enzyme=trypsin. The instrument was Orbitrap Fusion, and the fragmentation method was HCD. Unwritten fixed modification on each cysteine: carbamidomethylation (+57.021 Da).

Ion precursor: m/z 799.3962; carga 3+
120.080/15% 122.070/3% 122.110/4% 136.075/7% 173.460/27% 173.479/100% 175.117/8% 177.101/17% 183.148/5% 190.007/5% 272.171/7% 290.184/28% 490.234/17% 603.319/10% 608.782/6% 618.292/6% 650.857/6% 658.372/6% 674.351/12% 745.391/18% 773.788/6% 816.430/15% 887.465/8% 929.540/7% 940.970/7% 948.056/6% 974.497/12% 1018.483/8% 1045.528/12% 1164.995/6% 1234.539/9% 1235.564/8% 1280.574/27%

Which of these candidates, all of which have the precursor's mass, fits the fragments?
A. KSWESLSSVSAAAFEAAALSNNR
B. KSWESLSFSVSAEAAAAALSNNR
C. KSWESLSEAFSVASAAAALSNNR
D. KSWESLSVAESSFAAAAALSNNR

Option: C; peptide: KSWESLSEAFSVASAAAALSNNR. Counting the matched b and y ions gives 7 for A, 8 for B, 11 for C and 8 for D.

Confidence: 99%
Identified fragments:
175.117: y1
490.234: y4
603.319: y5
674.351: y6
745.391: y7
816.430: y8
887.465: y9
974.497: y10
1045.528: y11
618.292: b5
1018.483: b9
1235.564: b11-NH3
120.080: imm F